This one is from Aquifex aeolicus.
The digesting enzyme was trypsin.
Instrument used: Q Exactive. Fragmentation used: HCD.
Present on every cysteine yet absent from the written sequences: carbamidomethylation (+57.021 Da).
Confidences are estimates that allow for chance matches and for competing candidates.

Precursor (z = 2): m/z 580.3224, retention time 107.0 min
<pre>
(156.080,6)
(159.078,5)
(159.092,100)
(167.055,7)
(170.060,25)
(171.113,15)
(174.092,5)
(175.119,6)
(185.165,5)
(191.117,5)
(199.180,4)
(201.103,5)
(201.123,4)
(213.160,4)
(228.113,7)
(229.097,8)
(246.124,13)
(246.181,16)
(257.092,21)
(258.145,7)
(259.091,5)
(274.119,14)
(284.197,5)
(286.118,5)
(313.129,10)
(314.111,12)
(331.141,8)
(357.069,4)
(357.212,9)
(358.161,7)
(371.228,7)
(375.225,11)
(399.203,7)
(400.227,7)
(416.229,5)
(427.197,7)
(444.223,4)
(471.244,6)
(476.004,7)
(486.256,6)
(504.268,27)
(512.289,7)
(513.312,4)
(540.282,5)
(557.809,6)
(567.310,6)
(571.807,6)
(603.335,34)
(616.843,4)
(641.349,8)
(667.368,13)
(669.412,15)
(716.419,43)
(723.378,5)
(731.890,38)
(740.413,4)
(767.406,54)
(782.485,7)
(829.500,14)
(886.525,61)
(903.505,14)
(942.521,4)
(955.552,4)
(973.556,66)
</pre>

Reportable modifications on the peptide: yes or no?
No, nothing to report.

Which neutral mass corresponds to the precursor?
Take the m/z, subtract 1.00728, multiply what remains by 2, and you get 1158.630 Da.

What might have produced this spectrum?
WSGLLVEEVK
Match confidence: 0.99

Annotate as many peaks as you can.
- immonium W, 159.092
- y9, 973.556
- y8, 886.525
- b7-18, 767.406
- y6, 716.419
- y5, 603.335
- y4, 504.268
- y2, 246.181
- int(GL), 171.113
- y7, 829.500
- b2, 274.119
- a2, 246.124
- y3, 375.225
- b3-18, 313.129
- y3-18, 357.212
- b3, 331.141
- int(VEE), 358.161
- int(SGL), 258.145
- int(SGLL), 371.228
- int(LVEE), 471.244
- y4-18, 486.256
- precursor-17^2+, 571.807
- a4, 416.229
- int(EE), 259.091
- int(GLL), 284.197
- int(LV-28), 185.165
- int(LV), 213.160
- b4, 444.223
- y9-18, 955.552